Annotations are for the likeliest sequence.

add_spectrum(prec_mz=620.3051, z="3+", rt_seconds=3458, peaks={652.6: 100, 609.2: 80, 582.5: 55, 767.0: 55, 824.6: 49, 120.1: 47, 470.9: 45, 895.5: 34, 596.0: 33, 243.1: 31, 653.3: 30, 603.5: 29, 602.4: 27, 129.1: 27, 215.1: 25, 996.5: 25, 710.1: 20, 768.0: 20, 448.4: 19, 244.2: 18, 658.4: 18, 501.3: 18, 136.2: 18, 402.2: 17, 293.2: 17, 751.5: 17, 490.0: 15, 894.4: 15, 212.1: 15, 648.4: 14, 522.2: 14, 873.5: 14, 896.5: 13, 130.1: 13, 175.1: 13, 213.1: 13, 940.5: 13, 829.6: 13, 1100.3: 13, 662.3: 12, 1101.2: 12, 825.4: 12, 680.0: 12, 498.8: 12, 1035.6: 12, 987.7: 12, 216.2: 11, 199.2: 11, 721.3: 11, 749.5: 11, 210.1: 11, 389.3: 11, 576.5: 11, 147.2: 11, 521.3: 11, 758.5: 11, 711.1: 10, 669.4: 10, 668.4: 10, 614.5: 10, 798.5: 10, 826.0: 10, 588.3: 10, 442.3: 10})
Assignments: 652.6 (y(10)^2) | 582.5 (y(14)^3) | 767.0 (y(12)^2) | 824.6 (y(13)^2) | 120.1 (immonium F) | 596.0 (y(9)^2) | 710.1 (y(11)^2) | 501.3 (y(4)) | 402.2 (y(3)) | 751.5 (y(6)) | 212.1 (b(2)) | 648.4 (y(5)) | 175.1 (y(1)) | 825.4 (b(7)) | 680.0 (b(11)^2) | 669.4 (b(6)) | 614.5 (p-H2O^3)
Call: NPDNDIRPWCFVLNR
Match confidence: 99%
Mods: none; Monoisotopic mass: 1857.8944 Da; Error: -0.5 ppm; Matched intensity: 37%; Bond coverage: 12 of 14; Organism: Homo sapiens; Residues the ladder does not order: P8-W9, L13-N14

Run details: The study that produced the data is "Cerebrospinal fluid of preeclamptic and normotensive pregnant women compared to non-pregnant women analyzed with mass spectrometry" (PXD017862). Biological source: Homo sapiens. Recorded for this sample: material: cerebrospinal fluid. The protease used was trypsin. MS instrument: Orbitrap Fusion Lumos | fragmentation: HCD. Fragment masses are of low resolution, good to about 0.5 m/z.